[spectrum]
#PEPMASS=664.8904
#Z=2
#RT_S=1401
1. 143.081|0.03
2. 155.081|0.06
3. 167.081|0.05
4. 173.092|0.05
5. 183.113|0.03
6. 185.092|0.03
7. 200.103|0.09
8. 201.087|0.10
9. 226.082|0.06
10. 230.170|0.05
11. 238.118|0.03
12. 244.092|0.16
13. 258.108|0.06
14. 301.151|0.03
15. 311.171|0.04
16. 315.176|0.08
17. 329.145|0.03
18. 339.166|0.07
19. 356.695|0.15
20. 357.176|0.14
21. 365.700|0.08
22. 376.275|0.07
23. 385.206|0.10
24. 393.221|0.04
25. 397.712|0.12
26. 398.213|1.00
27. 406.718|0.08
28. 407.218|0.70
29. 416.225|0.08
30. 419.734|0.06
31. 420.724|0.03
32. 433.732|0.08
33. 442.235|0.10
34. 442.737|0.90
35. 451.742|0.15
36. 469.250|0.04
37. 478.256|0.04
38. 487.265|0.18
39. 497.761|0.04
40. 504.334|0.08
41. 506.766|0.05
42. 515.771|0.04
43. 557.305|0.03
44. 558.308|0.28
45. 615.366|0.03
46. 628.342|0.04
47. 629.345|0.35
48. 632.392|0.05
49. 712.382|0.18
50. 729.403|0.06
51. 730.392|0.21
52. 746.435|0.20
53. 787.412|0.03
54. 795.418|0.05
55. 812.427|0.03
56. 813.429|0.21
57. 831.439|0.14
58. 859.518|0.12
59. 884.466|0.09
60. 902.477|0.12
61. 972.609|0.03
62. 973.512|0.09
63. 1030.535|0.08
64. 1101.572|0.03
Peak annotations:
376.275  y1
504.334  y2
632.392  y3
746.435  y4
859.518  y5
972.609  y6
244.092  b2
357.176  b3
615.366  y3-17
729.403  y4-17
226.082  b2-18
339.166  b3-18
230.170  whole tag
Sequence: ENLLINQQK(+229.16) [strong, 90%]
Mods: a TMT 6/10/11-plex tag on K9 | Chemical formula: C55[13C]4H102N15[15N]O18 | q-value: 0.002 | Source protein: Peptidase M23 (EG352_17830, A0AAD0YZ06) | Protein positions: 179-187 | Neutral mass: 1327.766 Da

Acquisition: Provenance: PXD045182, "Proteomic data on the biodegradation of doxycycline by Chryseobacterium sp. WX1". The analysed material came from Chryseobacterium sp. P567. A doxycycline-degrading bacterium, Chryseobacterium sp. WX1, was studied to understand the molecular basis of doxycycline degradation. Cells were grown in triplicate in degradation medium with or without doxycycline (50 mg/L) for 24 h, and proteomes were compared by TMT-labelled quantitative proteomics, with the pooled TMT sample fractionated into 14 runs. Recorded for this sample: strain: WX1; material: cells; time: 24 h; medium: doxycycline degradation medium. Enzyme used for proteolysis: trypsin. Note that the data were acquired on Orbitrap Exploris 480 with HCD fragmentation.